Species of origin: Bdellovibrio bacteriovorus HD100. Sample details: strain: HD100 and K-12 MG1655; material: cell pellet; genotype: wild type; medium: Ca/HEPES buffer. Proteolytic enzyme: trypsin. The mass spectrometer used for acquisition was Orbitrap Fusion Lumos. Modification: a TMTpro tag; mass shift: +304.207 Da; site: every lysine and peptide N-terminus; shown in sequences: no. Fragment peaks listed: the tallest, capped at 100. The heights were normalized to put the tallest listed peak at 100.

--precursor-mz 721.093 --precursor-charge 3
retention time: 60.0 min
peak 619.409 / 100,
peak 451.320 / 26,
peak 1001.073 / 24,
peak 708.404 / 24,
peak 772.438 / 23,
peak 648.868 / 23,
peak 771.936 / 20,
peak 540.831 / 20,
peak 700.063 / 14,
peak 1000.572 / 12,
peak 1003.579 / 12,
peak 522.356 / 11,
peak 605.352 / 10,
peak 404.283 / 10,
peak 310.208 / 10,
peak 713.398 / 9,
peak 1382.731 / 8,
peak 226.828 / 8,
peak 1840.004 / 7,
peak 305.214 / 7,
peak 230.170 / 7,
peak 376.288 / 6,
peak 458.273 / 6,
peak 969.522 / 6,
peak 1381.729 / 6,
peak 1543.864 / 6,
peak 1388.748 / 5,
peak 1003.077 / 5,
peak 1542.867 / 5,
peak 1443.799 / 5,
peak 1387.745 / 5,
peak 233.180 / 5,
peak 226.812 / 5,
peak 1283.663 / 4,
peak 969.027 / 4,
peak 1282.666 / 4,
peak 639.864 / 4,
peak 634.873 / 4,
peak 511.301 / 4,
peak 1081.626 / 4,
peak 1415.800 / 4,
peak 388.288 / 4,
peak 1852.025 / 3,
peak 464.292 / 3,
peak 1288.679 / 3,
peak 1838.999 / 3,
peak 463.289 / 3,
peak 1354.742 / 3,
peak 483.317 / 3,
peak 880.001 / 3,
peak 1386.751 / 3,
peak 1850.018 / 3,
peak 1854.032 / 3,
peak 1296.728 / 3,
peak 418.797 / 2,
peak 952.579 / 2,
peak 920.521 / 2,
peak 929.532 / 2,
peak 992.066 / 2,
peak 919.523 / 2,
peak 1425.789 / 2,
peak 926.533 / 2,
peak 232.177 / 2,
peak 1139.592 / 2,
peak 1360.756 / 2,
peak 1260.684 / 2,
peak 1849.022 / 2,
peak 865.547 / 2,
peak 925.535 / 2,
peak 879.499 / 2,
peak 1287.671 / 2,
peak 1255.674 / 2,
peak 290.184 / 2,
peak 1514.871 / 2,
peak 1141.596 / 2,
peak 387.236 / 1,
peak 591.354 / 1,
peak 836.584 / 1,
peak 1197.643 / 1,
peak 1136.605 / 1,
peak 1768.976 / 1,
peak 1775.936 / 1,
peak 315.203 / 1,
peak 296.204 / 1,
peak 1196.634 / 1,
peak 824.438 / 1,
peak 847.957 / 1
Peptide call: VKEDESFVPAK
Conf.: 99%
Monoisotopic mass: 2160.2612 Da
Bond coverage: 10 of 10
From protein: PtrB protein (ptrB, Q6MII2)
Order not shown by the fragments: none
Peak assignments: 305.214 = cleaved tag, 310.208 = y3^2, 376.288 = a1, 404.283 = b1, 418.797 = b2^2, 451.320 = y1, 483.317 = b3^2, 522.356 = y2, 540.831 = b4^2, 605.352 = b5^2, 619.409 = y3, 639.864 = b6-H2O^2, 648.868 = b6^2, 713.398 = b7-H2O^2, 771.936 = b8^2, 772.438 = b8^2 isotope, 836.584 = b2, 865.547 = y5, 879.499 = y10^2, 880.001 = y10^2 isotope, 952.579 = y6, 1081.626 = y7, 1296.728 = b6, 1415.800 = a7, 1425.789 = b7-H2O, 1443.799 = b7, 1514.871 = a8, 1542.867 = b8, 1543.864 = b8 isotope